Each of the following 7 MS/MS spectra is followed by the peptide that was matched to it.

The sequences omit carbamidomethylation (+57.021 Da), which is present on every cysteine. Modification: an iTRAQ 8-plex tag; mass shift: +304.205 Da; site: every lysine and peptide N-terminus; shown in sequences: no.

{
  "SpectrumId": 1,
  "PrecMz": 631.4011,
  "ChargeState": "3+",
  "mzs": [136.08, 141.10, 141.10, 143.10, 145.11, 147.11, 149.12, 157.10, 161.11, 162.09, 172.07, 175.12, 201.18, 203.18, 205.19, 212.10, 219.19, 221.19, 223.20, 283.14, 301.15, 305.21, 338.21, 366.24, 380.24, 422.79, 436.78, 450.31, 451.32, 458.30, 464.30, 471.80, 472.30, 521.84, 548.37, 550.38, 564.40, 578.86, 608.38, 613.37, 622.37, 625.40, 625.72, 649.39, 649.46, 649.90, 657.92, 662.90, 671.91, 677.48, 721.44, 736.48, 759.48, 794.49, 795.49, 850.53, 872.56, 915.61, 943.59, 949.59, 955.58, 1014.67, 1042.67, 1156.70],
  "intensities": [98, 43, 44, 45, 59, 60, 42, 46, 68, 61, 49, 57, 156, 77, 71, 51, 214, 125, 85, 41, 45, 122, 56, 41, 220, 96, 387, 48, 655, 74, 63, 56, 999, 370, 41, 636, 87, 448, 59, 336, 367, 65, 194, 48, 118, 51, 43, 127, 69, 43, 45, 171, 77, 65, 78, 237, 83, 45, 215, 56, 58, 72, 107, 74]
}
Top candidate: RGIQLAVNSVVK
Confidence: near certain
Ion assignments: int. VNS-18 283.14, int. VNS 301.15, intact tag 305.21, b4^2 380.24, b5^2 436.78, y1 451.32, b6^2 472.30, b7^2 521.84, y2 550.38, b8^2 578.86, b9-18^2 613.37, b9^2 622.37, parent-18^3 625.40, parent-17^3 625.72, b10-18^2 662.90, b10^2 671.91, b11^2 721.44, y4 736.48, b4 759.48, y5 850.53, b5 872.56, b6 943.59, y6 949.59, a7 1014.67, b7 1042.67, b8 1156.70

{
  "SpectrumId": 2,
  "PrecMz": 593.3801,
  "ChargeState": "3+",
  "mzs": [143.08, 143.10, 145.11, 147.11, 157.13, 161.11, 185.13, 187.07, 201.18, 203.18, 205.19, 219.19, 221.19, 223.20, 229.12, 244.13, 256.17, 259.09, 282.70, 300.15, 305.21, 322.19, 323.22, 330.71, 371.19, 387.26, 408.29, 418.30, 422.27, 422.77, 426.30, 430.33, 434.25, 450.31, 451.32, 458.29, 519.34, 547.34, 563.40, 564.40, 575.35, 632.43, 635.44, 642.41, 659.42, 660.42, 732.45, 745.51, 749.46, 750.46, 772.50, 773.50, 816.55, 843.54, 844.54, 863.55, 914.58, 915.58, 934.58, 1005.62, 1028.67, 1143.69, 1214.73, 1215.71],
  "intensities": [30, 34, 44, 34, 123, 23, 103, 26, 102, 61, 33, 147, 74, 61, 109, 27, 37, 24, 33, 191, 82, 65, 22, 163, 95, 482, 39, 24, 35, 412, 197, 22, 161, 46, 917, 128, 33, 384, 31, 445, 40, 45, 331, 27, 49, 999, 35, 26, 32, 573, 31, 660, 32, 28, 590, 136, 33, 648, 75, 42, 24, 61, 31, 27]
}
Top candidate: ELLLAAIDALK
Confidence: near certain
Ion assignments: int. AA 143.08, int. LA-28 157.13, int. LA 185.13, int. DA 187.07, int. ID 229.12, int. LAA 256.17, y2^2 282.70, int. AID 300.15, intact tag 305.21, int. AAID 371.19, b1 434.25, y1 451.32, a2 519.34, b2 547.34, y2 564.40, a3 632.43, y3 635.44, b3-18 642.41, b3 660.42, y4-18 732.45, a4 745.51, y4 750.46, b4 773.50, a5 816.55, b5 844.54, y5 863.55, b6 915.58, y6 934.58, y7 1005.62, b8 1143.69, b9 1214.73

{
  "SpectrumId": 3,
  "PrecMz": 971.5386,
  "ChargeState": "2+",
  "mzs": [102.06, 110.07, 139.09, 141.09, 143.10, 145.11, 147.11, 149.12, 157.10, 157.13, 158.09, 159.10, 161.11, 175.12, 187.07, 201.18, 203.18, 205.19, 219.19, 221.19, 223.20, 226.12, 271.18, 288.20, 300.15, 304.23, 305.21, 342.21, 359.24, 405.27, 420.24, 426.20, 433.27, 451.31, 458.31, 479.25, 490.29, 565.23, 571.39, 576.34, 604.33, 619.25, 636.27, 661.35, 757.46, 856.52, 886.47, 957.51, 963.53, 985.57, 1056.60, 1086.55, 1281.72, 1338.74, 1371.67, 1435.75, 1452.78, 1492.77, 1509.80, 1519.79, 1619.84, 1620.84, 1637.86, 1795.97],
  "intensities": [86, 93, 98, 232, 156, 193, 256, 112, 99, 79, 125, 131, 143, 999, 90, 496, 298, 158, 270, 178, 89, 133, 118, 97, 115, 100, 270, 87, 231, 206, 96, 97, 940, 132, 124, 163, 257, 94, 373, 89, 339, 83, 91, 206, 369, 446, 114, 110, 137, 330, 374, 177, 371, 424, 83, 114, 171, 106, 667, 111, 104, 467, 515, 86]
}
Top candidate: QGNGPQAEVGELVAIR
Confidence: near certain
Ion assignments: imm(E) 102.06, int. VG 157.10, y1-17 158.09, y1 175.12, int. GE 187.07, int. PQ 226.12, y2-17 271.18, y2 288.20, int. AEV 300.15, y3-17 342.21, y3 359.24, a1 405.27, int. PQAE 426.20, b1 433.27, y4 458.31, b2 490.29, y5 571.39, a3 576.34, b3 604.33, b4 661.35, y7 757.46, y8 856.52, b6 886.47, b7 957.51, y9 985.57, y10 1056.60, b8 1086.55, y12 1281.72, y13 1338.74, b11 1371.67, y14-17 1435.75, y14 1452.78, y15-17 1492.77, y15 1509.80, b14-17 1637.86

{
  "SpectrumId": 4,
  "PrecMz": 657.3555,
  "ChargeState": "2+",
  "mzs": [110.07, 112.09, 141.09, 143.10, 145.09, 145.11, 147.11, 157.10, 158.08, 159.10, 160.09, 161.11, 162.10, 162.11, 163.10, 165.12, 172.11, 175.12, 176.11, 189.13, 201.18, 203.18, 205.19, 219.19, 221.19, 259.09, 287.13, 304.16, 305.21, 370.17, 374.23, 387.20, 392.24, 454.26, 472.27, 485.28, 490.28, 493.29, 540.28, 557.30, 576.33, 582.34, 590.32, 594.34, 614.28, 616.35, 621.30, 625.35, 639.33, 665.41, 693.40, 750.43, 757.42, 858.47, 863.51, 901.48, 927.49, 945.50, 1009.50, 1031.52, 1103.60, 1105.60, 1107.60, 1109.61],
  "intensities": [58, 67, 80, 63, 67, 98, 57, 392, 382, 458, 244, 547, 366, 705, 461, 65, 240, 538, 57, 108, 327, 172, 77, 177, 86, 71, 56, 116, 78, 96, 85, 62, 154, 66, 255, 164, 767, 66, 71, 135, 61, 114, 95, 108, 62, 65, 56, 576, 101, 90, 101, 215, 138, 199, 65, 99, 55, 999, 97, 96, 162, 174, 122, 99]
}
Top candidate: STTVGLM[Oxidation]ER
Confidence: very likely
Ion assignments: imm(R-17) 112.09, y1 175.12, y2-17 287.13, y2 304.16, intact tag 305.21, y3-64 387.20, b1 392.24, b2 493.29, y5-64 557.30, b3-18 576.33, b3 594.34, y5 621.30, parent-64^2 625.35, a4 665.41, b4 693.40, b5 750.43, y7-64 757.42, y8-64 858.47, b6 863.51

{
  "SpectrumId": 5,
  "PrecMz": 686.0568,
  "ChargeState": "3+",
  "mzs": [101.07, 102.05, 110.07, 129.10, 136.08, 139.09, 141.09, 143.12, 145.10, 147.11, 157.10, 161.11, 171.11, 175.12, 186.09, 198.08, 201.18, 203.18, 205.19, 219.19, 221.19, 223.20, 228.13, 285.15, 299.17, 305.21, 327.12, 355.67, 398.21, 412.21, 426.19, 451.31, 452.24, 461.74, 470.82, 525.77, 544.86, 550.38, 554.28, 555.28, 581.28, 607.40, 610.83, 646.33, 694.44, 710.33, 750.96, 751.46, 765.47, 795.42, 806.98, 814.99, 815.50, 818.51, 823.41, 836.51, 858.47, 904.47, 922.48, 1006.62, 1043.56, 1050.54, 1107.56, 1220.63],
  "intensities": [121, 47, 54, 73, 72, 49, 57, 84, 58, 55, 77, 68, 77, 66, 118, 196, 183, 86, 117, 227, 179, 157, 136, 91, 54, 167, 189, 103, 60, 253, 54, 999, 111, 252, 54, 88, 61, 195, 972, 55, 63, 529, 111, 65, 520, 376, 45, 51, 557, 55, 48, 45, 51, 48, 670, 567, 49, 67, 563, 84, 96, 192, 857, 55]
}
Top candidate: M[Oxidation]EEIVQGIAASGVK
Confidence: near certain
Ion assignments: imm(Q) 101.07, imm(E) 102.05, int. GV-28 129.10, int. GI-28 143.12, int. GV 157.10, int. GI 171.11, int. QG 186.09, int. VQ 228.13, int. VQG 285.15, intact tag 305.21, y1 451.31, b1 452.24, y2 550.38, b2 581.28, y3 607.40, b3-64 646.33, y4 694.44, b3 710.33, y5 765.47, a4 795.42, y6-18 818.51, b4 823.41, y6 836.51, b5-18 904.47, b5 922.48, y8 1006.62, b7-64 1043.56, b6 1050.54, b7 1107.56, b8 1220.63

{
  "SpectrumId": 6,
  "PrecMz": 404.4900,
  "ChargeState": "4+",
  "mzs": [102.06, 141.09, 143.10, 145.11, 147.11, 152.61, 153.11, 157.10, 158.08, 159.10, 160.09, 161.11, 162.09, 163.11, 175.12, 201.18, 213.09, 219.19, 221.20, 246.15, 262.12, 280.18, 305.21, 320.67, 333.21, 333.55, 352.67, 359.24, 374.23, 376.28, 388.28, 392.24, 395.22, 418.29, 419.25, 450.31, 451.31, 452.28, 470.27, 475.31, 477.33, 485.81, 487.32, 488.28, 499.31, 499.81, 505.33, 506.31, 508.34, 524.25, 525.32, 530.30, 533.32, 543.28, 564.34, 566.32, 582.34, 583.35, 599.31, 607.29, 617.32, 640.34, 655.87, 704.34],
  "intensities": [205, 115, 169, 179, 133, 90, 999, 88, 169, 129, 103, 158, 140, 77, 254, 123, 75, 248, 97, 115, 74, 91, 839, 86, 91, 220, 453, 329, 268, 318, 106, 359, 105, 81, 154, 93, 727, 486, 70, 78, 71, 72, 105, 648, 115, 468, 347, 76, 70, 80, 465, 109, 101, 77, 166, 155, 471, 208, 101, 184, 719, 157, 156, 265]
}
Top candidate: FNKEELAR
Confidence: near certain
Ion assignments: imm(E) 102.06, y1 175.12, y2 246.15, intact tag 305.21, y3 359.24, b1 452.28, y4-18 470.27, y4 488.28, b3^2 499.81, y6^2 525.32, b4^2 564.34, b2 566.32, y7^2 582.34, y5-18 599.31, y5 617.32

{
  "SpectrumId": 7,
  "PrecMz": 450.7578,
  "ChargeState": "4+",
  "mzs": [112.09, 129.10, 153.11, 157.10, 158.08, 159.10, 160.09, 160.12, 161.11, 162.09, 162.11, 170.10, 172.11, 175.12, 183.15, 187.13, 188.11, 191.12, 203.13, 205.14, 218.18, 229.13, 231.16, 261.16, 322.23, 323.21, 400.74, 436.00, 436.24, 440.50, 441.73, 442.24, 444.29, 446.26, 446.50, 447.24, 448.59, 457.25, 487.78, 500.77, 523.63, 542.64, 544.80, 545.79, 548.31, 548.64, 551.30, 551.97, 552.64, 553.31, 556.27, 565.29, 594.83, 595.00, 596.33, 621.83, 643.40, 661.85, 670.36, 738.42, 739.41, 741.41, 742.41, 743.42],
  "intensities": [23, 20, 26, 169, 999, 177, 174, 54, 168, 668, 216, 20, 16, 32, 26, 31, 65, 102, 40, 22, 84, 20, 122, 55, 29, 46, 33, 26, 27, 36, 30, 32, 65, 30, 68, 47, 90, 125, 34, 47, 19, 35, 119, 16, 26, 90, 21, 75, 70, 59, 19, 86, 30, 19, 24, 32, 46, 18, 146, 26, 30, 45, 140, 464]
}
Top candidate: RPIESSNVRPQGR
Confidence: near certain
Ion assignments: imm(R-17) 112.09, y1 175.12, y4^2 229.13, b1^2 231.16, b4^2 400.74, parent-18^4 446.26, parent-17^4 446.50, y12^3 447.24, b9^3 448.59, y4 457.25, b6^2 487.78, y9^2 500.77, b11^3 523.63, b12^3 542.64, b7^2 544.80, y10^2 565.29, y5-17 596.33, y11^2 621.83, y12-17^2 661.85, y12^2 670.36

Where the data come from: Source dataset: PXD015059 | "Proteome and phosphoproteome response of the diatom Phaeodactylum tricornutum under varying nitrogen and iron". Organism: Phaeodactylum tricornutum. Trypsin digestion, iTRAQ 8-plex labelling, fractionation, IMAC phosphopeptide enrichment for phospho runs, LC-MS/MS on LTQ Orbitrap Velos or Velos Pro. The peptides result from digestion with trypsin. For these measurements the instrument was LTQ Orbitrap Velos.